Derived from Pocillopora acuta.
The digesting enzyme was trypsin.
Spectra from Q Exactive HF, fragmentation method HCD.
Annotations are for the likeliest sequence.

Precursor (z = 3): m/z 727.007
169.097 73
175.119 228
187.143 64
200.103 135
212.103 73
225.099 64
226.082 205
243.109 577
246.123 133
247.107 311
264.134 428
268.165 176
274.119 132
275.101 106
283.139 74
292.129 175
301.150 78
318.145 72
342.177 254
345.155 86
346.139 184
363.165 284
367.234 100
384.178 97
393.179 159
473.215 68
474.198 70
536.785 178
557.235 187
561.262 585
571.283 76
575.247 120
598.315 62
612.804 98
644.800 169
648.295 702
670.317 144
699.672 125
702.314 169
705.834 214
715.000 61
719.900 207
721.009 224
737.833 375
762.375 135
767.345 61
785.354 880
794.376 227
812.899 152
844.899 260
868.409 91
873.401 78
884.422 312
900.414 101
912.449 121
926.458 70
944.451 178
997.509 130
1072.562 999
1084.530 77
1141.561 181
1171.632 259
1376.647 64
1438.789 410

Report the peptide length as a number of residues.
20 residues in total.

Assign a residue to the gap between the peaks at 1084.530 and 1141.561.
Observed 57.031, residue mass 57.021, matched to glycine (G).

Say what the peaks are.
175.119	y1 +R
561.262	y5
648.295	y6 +S
785.354	y7 +H
393.179	y7^2
884.422	y8 +V
997.509	y9 +L
1084.530	y10 +S
1141.561	y11 +G
571.283	y11^2
644.800	y12^2 +M[Oxidation]
702.314	y13^2 +D
737.833	y14^2 +A
794.376	y15^2 +L
844.899	y16^2 +T
944.451	y18^2 +AQ
292.129	b2 +QY
363.165	b3 +A
767.345	y7-18
384.178	y7-18^2
612.804	y12-64^2
670.317	y13-64^2
705.834	y14-64^2
762.375	y15-64^2
812.899	y16-64^2
900.414	y17-17^2
912.449	y18-64^2
274.119	b2-18
275.101	b2-17
345.155	b3-18
346.139	b3-17
473.215	b4-18
474.198	b4-17
575.247	b5-17
1376.647	b13-18
264.134	a2
721.009	precursor-18^3
200.103	internal-AQ
225.099	internal-HS
283.139	internal-AQT-18
301.150	internal-AQT

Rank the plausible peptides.
QYAQTLADM[Oxidation]GSLVHSPSSDR
Estimated probability: 0.99
Alternative assignments: none found

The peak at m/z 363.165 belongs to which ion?
m/z 363.165 is assigned as b3, that is, the first 3 residues (QYA), charge 1+.

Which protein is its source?
SCP domain-containing protein (pdam_00009152, A0A3M6U8N4, Pocillopora damicornis), residues 7 to 26.

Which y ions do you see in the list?
y1, y5, y6, y7, y8, y9, y10, y11, y12, y13, y14, y15, y16 and y18.